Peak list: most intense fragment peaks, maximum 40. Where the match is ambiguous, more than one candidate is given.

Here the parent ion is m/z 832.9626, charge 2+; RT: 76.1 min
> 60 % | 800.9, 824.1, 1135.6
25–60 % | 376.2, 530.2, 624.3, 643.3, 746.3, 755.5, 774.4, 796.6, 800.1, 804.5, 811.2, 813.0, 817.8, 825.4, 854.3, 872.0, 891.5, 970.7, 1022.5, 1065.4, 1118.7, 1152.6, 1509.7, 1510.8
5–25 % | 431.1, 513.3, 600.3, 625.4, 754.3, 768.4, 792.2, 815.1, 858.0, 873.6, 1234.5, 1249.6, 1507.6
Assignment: [+229.1629]-NSVLMSGFSHK[+229.1629]
Match confidence: confident
Calculated monoisotopic mass: 1663.9122 Da; Precursor mass error: -0.9 ppm; Intensity explained: 42%; Bonds covered: 8 of 10; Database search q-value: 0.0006; From protein: AMP deaminase 2 (AMPD2, Q01433); Protein positions: 746-756; Observed mass: 1663.911 Da
Peak identities: 376.2 [y1], 431.1 [b2], 513.3 [y2 or b3-17], 530.2 [b3], 600.3 [y3], 643.3 [b4], 774.4 [b5], 804.5 [y5], 824.1 [precursor-18^2], 891.5 [y6], 1022.5 [y7], 1065.4 [b8], 1135.6 [y8], 1152.6 [b9], 1234.5 [y9]

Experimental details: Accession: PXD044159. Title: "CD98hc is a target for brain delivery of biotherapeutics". Sample organism: Homo sapiens. The protease here was trypsin. Spectra were acquired by CID fragmentation; the instrument was Orbitrap Fusion. Fragment tolerance: 0.5 m/z.